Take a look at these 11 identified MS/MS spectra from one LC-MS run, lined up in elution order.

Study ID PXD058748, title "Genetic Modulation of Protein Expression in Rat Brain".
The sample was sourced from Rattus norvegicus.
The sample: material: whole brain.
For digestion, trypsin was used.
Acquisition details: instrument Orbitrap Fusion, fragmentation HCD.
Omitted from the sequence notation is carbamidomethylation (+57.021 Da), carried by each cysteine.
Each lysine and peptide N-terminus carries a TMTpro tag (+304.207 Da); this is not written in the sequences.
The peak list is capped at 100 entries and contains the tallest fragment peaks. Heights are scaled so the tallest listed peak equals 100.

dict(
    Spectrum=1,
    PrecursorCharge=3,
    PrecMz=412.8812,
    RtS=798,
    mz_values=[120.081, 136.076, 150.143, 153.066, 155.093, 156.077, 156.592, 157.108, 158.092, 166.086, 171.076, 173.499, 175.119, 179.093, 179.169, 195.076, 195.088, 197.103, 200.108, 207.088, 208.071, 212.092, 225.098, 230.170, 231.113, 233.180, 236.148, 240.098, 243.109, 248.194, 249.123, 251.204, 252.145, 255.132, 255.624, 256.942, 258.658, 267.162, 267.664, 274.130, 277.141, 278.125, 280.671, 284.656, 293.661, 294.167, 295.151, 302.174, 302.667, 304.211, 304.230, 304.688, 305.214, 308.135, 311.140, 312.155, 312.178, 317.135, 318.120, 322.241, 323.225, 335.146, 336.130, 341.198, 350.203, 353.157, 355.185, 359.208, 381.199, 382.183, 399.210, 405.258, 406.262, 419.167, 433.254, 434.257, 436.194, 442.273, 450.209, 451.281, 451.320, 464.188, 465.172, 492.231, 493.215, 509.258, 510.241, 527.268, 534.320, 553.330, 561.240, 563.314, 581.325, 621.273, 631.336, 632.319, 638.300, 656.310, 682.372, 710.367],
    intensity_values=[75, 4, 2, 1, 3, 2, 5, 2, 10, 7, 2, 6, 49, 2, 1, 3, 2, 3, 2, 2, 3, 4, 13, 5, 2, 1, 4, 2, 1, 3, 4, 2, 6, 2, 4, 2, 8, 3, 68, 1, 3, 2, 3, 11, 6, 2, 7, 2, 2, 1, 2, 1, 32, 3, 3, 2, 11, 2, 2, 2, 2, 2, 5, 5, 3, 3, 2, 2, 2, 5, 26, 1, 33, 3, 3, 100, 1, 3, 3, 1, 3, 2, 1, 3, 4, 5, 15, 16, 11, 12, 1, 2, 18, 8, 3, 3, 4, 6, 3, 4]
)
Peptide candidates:
* EFEQSHR, 0.95
Modified residues: only the fixed ones; Calculated mass: 1235.6219 Da; Mass error: -0.1 ppm; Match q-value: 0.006; Protein: GRIP and coiled-coil domain-containing protein 2 (Gcc2, D3ZZL9); Observed mass: 1235.622 Da
Labelled peaks: imm F (120.081); y(2)++ (156.592); y(1)-H2O (157.108); y(1)-NH3 (158.092); y(1) (175.119); internal SH-CO (197.103); y(3)++ (200.108); internal SH-H2O (207.088); internal SH (225.098); y(4)-H2O++ (255.132); y(4)-NH3++ (255.624); y(2)-H2O (294.167); y(2)-NH3 (295.151); cleaved tag (305.214); y(2) (312.178); internal QSH-H2O (335.146); internal QSH (353.157); y(3)-H2O (381.199); y(3)-NH3 (382.183); y(3) (399.210); a(1) (406.262); b(1) (434.257); y(4)-H2O (509.258); y(4)-NH3 (510.241); y(4) (527.268); a(2) (553.330); b(2)-H2O (563.314); b(2) (581.325); y(5)-H2O (638.300); y(5) (656.310); a(3) (682.372); b(3) (710.367)

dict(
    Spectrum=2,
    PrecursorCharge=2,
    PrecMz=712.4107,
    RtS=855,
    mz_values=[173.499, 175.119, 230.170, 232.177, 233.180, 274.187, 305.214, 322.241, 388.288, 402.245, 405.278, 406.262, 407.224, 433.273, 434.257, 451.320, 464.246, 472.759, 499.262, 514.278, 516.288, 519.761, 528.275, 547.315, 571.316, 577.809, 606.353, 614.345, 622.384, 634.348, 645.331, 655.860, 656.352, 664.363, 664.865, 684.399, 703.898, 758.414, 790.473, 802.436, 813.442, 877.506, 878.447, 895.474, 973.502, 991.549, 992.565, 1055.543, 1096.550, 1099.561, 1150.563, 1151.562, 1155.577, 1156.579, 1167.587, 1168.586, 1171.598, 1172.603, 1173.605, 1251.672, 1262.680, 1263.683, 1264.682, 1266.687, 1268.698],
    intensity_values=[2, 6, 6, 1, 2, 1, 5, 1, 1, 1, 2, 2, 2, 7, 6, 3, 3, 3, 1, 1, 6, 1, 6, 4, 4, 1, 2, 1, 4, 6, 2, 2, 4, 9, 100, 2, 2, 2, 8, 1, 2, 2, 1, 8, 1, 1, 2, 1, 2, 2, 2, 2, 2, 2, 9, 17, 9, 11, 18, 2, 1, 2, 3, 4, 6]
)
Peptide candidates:
* QNSPAGNK, 0.90
Modified residues: only the fixed ones; Calculated mass: 1422.8076 Da; Mass error: -0.5 ppm; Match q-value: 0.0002; Observed mass: 1422.807 Da
Labelled peaks: cleaved tag (305.214); a(1) (405.278); b(1) (433.273); y(1) (451.320); b(2) (547.315); a(3) (606.353); y(3) (622.384); b(3) (634.348); p-NH3++ (703.898); y(5) (790.473); b(5) (802.436); y(6) (877.506); b(7) (973.502); y(7) (991.549)

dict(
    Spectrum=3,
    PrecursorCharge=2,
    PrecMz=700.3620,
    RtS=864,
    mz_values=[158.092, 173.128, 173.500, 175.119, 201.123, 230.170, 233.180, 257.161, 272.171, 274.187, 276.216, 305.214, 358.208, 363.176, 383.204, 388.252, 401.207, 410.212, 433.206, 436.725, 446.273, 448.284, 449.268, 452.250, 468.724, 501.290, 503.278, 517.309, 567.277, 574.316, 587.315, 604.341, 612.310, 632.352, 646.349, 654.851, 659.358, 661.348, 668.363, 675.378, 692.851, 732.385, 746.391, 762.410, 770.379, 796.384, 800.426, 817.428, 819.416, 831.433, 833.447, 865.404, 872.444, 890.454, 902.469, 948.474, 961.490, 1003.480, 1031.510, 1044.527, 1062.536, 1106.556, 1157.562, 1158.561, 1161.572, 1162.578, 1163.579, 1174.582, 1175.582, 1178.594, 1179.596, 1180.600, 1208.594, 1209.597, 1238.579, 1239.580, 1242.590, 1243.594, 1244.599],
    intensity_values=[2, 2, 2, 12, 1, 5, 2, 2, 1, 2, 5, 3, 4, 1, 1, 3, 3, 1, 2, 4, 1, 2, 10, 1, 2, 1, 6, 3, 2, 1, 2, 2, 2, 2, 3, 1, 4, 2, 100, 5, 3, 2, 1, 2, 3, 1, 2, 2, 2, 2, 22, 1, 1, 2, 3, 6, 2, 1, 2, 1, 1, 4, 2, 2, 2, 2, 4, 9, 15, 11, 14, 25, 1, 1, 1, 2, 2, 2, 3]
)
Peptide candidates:
* M(ox)DASASAATVR, 0.99
Modified residues: oxidation on M1; Calculated mass: 1398.7098 Da; Mass error: -0.2 ppm; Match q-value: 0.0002; Protein: Aflatoxin B1 aldehyde reductase member 2 (Akr7a2, Q8CG45); Observed mass: 1398.709 Da
Labelled peaks: y(1)-NH3 (158.092); y(1) (175.119); y(2)-NH3 (257.161); y(2) (274.187); cleaved tag (305.214); y(3)-NH3 (358.208); y(4) (446.273); b(1) (452.250); b(2)-CH4SO (503.278); y(5) (517.309); b(2) (567.277); b(3)-CH4SO (574.316); y(6)-NH3 (587.315); y(6) (604.341); b(4)-CH4SO (661.348); p-CH4SO++ (668.363); y(7) (675.378); b(5)-CH4SO (732.385); y(8) (762.410); b(5) (796.384); b(6)-CH4SO (819.416); y(9) (833.447); b(6)-H2O (865.404); b(7)-CH4SO (890.454); y(10) (948.474); b(8)-CH4SO (961.490); b(9)-CH4SO (1062.536)

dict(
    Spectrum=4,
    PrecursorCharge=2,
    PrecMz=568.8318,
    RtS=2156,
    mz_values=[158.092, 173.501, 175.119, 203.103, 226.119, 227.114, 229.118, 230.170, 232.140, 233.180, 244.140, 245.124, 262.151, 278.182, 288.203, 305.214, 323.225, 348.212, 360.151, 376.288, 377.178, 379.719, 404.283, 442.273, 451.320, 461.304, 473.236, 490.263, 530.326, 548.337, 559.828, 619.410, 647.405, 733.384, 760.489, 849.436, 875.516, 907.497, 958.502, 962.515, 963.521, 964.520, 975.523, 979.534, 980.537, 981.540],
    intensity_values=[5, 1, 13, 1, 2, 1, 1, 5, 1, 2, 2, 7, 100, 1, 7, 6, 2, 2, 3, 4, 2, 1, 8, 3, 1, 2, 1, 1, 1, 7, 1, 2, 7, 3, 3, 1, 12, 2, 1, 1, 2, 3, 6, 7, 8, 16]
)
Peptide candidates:
* VGSVLDSR, 0.99
Modified residues: only the fixed ones; Calculated mass: 1135.6522 Da; Mass error: -2.8 ppm; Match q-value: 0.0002; Protein: Dmx-like 2 (Dmxl2, F1M3W5); Observed mass: 1135.649 Da
Labelled peaks: y(1)-NH3 (158.092); y(1) (175.119); internal LD (229.118); y(2)-H2O (244.140); y(2)-NH3 (245.124); y(2) (262.151); cleaved tag (305.214); y(3)-NH3 (360.151); a(1) (376.288); y(3) (377.178); b(1) (404.283); b(2) (461.304); y(4)-NH3 (473.236); y(4) (490.263); b(3)-H2O (530.326); b(3) (548.337); p-H2O++ (559.828); a(4) (619.410); b(4) (647.405); y(7) (733.384); b(5) (760.489); b(6) (875.516)

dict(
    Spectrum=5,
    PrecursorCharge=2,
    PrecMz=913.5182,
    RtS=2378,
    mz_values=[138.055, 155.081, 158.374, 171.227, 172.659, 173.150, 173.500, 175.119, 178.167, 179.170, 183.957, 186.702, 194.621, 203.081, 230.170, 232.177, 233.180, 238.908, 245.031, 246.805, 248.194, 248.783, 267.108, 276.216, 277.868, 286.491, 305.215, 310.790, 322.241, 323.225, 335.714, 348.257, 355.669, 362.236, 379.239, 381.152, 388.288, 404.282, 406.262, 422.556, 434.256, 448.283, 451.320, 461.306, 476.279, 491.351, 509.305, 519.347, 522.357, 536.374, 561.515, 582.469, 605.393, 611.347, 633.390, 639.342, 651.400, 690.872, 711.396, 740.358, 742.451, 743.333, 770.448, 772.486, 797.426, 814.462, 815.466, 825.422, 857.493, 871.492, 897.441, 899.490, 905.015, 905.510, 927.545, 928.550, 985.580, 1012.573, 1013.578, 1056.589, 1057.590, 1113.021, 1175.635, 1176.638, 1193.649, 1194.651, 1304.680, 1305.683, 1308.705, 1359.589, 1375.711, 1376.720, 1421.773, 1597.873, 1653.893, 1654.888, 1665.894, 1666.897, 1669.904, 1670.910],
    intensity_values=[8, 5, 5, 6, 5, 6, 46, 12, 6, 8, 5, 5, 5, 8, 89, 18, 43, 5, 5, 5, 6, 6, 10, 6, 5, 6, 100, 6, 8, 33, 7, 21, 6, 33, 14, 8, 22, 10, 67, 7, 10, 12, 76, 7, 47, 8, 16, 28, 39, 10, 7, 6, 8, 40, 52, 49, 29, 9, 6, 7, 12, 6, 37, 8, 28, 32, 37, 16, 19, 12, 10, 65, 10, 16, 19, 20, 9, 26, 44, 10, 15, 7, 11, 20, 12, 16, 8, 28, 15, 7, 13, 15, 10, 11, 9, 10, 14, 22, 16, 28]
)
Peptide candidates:
* TLNHEIYEAK, 0.99
Modified residues: only the fixed ones; Calculated mass: 1825.0231 Da; Mass error: -0.7 ppm; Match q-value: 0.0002; Protein: Amine oxidase [flavin-containing] B (Maob, P19643); Observed mass: 1825.022 Da
Labelled peaks: cleaved tag (305.215); internal NHE (381.152); b(1) (406.262); y(1) (451.320); a(2) (491.351); b(2) (519.347); y(2) (522.357); a(3) (605.393); b(3) (633.390); y(3) (651.400); a(4) (742.451); b(4) (770.448); y(4) (814.462); a(5) (871.492); b(5) (899.490); y(5) (927.545); y(5) isotope (928.550); b(6) (1012.573); y(6) (1056.589); b(7) (1175.635); y(7) (1193.649); y(7) isotope (1194.651); b(8) (1304.680); b(9) (1375.711); b(9) isotope (1376.720)

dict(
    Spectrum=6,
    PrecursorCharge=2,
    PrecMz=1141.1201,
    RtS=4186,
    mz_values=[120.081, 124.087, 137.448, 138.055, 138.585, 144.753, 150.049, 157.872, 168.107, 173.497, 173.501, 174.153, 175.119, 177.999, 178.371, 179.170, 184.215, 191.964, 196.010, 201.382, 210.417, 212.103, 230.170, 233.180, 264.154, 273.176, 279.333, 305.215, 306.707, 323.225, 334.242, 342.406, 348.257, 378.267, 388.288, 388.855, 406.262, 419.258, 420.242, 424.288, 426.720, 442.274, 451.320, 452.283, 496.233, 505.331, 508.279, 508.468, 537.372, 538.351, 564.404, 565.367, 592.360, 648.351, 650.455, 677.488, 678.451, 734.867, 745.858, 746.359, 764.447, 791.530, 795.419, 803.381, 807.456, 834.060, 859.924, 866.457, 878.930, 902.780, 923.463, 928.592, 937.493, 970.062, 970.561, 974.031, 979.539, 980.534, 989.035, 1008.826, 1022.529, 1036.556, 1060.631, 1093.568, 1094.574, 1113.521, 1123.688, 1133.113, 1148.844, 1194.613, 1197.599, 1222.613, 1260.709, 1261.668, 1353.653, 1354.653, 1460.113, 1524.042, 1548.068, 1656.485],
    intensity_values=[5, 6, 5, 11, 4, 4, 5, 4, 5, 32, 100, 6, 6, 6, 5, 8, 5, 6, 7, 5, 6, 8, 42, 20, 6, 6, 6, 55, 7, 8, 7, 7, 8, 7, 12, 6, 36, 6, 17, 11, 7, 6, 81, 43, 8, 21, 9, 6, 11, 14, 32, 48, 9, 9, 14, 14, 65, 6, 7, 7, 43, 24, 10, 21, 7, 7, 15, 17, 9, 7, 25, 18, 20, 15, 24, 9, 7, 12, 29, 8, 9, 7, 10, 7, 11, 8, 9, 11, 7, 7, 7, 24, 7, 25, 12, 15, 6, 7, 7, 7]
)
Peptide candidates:
* TVSSEDVAEMHNILK, 0.99
Modified residues: only the fixed ones; Calculated mass: 2280.2281 Da; Mass error: -1.1 ppm; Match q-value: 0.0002; Protein: Phosphatidylinositol 5-phosphate 4-kinase type-2 beta (Pip4k2b, O88377); Observed mass: 2280.226 Da
Labelled peaks: cleaved tag (305.215); a(1) (378.267); b(1) (406.262); y(1) (451.320); internal MHNI (496.233); b(2) (505.331); y(2) (564.404); b(3) (592.360); y(3) (677.488); b(11)++ (745.858); b(11)++ isotope (746.359); y(4) (791.530); b(6) (923.463); y(5) (928.592); b(7) (1022.529); b(8) (1093.568); a(9) (1194.613); b(9) (1222.613); b(10) (1353.653); b(10) isotope (1354.653)

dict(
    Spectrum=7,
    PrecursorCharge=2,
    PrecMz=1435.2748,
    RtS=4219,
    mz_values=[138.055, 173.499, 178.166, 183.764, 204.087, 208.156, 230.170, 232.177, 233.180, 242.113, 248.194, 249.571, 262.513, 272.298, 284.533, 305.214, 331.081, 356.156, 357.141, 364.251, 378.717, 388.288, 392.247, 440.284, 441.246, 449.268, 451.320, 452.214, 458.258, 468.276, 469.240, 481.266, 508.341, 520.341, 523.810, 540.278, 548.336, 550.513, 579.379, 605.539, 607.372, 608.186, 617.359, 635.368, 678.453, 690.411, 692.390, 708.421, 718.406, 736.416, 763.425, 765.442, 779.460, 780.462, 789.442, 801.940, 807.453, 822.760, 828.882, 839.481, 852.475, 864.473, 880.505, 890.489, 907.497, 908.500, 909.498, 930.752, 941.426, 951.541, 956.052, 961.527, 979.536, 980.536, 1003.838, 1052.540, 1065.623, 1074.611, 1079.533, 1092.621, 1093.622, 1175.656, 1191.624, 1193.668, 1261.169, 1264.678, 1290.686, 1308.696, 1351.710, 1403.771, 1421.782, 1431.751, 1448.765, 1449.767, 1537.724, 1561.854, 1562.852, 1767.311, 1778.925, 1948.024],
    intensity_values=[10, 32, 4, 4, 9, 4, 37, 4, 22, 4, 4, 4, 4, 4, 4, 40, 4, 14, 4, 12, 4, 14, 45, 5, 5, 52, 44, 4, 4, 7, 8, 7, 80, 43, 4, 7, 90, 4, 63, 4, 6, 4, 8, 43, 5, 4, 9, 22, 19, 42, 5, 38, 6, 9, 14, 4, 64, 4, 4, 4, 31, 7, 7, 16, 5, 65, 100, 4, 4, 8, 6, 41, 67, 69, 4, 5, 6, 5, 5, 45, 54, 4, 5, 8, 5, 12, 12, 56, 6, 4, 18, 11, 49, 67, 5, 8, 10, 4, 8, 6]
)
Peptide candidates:
* SGVSTATAITDIPSGNLAGSGEAGK, 0.99
Modified residues: only the fixed ones; Calculated mass: 2868.5326 Da; Mass error: +0.9 ppm; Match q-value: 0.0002; Protein: Coronin-1B (Coro1b, O89046); Observed mass: 2868.535 Da
Labelled peaks: internal PSG (242.113); cleaved tag (305.214); internal PSGN (356.156); a(1) (364.251); b(1) (392.247); b(2) (449.268); y(1) (451.320); internal PSGNL (469.240); y(2) (508.341); a(3) (520.341); internal PSGNLA (540.278); b(3) (548.336); y(3) (579.379); a(4) (607.372); b(4)-H2O (617.359); b(4) (635.368); y(4)-H2O (690.411); y(4) (708.421); b(5)-H2O (718.406); b(5) (736.416); y(5) (765.442); a(6) (779.460); b(6)-H2O (789.442); b(6) (807.453); y(6) (852.475); a(7) (880.505); b(7)-H2O (890.489); b(7) (908.500); y(7) (909.498); a(8) (951.541); b(8)-H2O (961.527); b(8) (979.536); y(8) (980.536); b(9)-H2O (1074.611); b(9) (1092.621); y(9) (1093.622); b(10)-H2O (1175.656); b(10) (1193.668); y(11) (1264.678); b(11)-H2O (1290.686); b(11) (1308.696); y(12) (1351.710); b(12)-H2O (1403.771); b(12) (1421.782); y(13)-NH3 (1431.751); y(13) (1448.765); y(13) isotope (1449.767); y(14) (1561.854); y(14) isotope (1562.852)

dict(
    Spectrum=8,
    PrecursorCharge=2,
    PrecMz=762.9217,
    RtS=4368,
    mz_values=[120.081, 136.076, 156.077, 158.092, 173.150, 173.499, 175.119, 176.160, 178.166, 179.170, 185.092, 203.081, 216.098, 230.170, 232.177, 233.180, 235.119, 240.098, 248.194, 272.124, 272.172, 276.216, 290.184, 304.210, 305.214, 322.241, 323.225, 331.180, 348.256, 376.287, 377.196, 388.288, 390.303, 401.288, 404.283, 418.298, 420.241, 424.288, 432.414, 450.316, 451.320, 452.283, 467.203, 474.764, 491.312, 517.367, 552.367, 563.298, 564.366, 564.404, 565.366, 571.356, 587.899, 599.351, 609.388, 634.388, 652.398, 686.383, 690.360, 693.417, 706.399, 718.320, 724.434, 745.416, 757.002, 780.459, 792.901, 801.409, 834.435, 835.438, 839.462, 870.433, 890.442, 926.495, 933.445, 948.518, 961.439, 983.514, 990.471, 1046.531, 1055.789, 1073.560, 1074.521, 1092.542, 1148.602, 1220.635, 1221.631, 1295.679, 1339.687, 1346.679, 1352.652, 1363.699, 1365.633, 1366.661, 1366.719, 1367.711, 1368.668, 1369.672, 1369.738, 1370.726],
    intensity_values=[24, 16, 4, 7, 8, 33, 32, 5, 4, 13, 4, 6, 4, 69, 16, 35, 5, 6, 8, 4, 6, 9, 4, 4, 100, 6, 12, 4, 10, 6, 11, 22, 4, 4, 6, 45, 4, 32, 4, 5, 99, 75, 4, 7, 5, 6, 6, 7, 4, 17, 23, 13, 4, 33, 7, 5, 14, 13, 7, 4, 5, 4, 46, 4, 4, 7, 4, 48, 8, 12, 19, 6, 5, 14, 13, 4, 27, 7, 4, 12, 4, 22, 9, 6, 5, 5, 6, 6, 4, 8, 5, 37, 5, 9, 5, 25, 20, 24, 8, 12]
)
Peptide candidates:
* FFSDCLK, 0.99
Modified residues: only the fixed ones; Calculated mass: 1523.8303 Da; Mass error: -1.0 ppm; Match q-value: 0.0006; Protein: Inactive dipeptidyl peptidase 10 (Dpp10, Q6Q629); Observed mass: 1523.829 Da
Labelled peaks: imm F (120.081); cleaved tag (305.214); a(1) (424.288); y(1) (451.320); b(1) (452.283); y(2) (564.404); a(2) (571.356); b(2) (599.351); b(3) (686.383); y(3) (724.434); b(4) (801.409); y(4) (839.462); y(5) (926.495); a(5) (933.445); b(5) (961.439); a(6) (1046.531); y(6) (1073.560); b(6) (1074.521)

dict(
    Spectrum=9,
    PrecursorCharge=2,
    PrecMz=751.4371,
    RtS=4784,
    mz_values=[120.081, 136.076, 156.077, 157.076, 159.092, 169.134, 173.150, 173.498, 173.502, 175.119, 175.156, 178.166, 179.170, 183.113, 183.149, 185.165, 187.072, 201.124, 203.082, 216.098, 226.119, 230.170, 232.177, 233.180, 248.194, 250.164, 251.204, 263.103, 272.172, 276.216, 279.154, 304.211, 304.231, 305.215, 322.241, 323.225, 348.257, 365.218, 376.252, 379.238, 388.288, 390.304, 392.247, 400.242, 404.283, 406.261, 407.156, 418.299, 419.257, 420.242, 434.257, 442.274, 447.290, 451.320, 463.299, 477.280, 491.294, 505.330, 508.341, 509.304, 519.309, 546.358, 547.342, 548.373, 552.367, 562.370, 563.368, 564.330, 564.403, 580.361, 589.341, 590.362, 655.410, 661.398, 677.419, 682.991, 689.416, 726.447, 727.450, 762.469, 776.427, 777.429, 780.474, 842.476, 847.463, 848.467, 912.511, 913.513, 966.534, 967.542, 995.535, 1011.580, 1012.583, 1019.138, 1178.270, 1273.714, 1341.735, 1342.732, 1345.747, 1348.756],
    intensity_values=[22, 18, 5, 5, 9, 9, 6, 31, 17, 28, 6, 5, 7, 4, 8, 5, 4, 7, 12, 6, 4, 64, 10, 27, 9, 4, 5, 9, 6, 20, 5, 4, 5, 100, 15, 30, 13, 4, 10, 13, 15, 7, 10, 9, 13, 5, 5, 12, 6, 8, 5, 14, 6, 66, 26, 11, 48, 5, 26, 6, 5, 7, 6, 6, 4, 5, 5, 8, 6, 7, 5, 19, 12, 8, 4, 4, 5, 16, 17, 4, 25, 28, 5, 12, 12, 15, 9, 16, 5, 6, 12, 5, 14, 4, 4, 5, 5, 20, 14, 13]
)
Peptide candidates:
* WVADAFGK, 0.99
Modified residues: only the fixed ones; Calculated mass: 1500.8586 Da; Mass error: +0.7 ppm; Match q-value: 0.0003; Protein: H(+)/Cl(-) exchange transporter 4 (Clcn4, P51794); Observed mass: 1500.860 Da
Labelled peaks: imm F (120.081); imm W (159.092); cleaved tag (305.215); y(1) (451.320); a(1) (463.299); b(1) (491.294); y(2) (508.341); a(2) (562.370); b(2) (590.362); y(3) (655.410); b(3) (661.398); y(4) (726.447); b(4) (776.427); b(5) (847.463); y(6) (912.511); y(7) (1011.580)

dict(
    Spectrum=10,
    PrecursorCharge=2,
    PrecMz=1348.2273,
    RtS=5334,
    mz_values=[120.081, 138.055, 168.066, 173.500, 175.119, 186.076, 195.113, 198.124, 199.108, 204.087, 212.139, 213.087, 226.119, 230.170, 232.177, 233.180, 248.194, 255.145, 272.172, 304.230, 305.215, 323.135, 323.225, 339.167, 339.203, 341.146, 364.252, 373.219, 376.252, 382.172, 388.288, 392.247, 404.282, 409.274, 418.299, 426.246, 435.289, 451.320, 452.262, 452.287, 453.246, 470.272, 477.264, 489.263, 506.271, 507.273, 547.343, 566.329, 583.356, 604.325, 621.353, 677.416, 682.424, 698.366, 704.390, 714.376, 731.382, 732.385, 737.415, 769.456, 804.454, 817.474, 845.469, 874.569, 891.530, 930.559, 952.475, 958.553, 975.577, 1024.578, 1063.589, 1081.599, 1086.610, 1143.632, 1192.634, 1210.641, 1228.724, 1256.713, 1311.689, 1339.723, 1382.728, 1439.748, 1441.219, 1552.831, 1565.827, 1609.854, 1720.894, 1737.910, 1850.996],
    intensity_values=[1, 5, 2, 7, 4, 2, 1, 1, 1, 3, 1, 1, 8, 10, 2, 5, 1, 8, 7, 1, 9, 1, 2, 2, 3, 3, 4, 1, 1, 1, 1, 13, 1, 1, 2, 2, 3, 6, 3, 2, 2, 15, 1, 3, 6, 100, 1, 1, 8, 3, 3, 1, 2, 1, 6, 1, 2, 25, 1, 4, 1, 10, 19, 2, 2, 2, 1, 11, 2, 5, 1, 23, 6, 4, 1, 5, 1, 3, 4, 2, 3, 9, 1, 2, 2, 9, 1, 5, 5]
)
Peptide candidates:
* SDPQILQGLGATEGPGTSVLPTPR, 0.99
Modified residues: only the fixed ones; Calculated mass: 2694.4513 Da; Mass error: -4.2 ppm; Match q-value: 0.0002; Protein: Melanoma-associated antigen E1 (Magee1, A1A5P9); Observed mass: 2694.440 Da
Labelled peaks: y(1) (175.119); internal PQ-CO (198.124); internal PT (199.108); internal DP (213.087); internal PQ (226.119); y(2)-NH3 (255.145); y(2) (272.172); cleaved tag (305.215); internal PQI (339.203); internal DPQ (341.146); a(1) (364.252); y(3) (373.219); b(1) (392.247); y(4)-H2O (452.262); internal PQIL (452.287); y(4)-NH3 (453.246); y(4) (470.272); b(2)-H2O (489.263); b(2) (507.273); y(5)-NH3 (566.329); y(5) (583.356); b(3) (604.325); y(6) (682.424); a(4) (704.390); b(4)-H2O (714.376); b(4) (732.385); y(7) (769.456); a(5) (817.474); b(5) (845.469); a(6) (930.559); b(6) (958.553); y(10) (1024.578); y(11)-H2O (1063.589); y(11) (1081.599); b(7) (1086.610); b(8) (1143.632); y(12)-H2O (1192.634); y(12) (1210.641); a(9) (1228.724); b(9) (1256.713); y(13) (1311.689); p-NH3++ (1339.723); y(14) (1382.728); y(15) (1439.748); y(16) (1552.831); y(17) (1609.854); y(18)-NH3 (1720.894); y(18) (1737.910); y(19) (1850.996)

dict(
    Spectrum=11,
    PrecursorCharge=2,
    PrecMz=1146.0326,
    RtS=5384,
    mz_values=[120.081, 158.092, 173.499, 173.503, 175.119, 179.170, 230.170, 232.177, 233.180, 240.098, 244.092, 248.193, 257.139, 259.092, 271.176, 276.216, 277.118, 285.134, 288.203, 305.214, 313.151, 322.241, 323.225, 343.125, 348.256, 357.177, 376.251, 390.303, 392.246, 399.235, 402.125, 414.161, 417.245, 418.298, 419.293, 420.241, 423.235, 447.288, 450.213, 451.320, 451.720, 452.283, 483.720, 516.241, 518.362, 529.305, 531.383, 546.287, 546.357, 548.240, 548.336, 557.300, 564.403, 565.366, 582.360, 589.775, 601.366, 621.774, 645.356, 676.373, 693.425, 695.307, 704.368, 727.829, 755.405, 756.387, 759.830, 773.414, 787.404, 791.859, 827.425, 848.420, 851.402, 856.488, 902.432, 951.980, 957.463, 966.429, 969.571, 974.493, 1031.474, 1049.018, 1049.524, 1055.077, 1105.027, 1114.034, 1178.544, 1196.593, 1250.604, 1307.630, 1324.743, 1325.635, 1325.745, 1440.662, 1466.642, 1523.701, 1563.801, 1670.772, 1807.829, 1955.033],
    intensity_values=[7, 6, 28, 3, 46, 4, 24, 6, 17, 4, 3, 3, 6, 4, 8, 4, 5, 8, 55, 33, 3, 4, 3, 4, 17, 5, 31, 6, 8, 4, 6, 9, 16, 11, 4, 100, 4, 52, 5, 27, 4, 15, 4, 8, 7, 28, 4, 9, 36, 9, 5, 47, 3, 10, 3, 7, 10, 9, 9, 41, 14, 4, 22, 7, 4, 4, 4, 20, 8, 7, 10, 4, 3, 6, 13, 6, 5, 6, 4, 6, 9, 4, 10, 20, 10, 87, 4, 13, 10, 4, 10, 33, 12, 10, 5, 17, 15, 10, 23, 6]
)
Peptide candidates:
* DHFM(ox)DEFFEQVEEIR, 0.99
Modified residues: oxidation on M4; Calculated mass: 2290.0537 Da; Mass error: -1.3 ppm; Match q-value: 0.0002; Protein: Syntaxin-1B (Stx1b, P61265); Observed mass: 2290.051 Da
Labelled peaks: imm F (120.081); y(1)-NH3 (158.092); y(1) (175.119); y(2)-NH3 (271.176); y(2) (288.203); cleaved tag (305.214); internal EQV (357.177); a(1) (392.246); y(3)-H2O (399.235); y(3) (417.245); b(1) (420.241); a(2) (529.305); y(4) (546.287); b(2) (557.300); b(7)++ (621.774); y(5) (645.356); a(3) (676.373); b(8)++ (695.307); b(3) (704.368); y(6)-H2O (755.405); y(6)-NH3 (756.387); b(9)++ (759.830); y(6) (773.414); b(4)-CH4SO (787.404); b(4) (851.402); b(5)-CH4SO (902.432); b(5) (966.429); b(6)-CH4SO (1031.474); y(8) (1049.524); p-CH4SO++ (1114.034); b(7)-CH4SO (1178.544); y(9) (1196.593); y(10)-H2O (1307.630); y(10) (1325.635); y(11) (1440.662); y(12)-CH4SO (1523.701); y(13)-CH4SO (1670.772); y(14)-CH4SO (1807.829)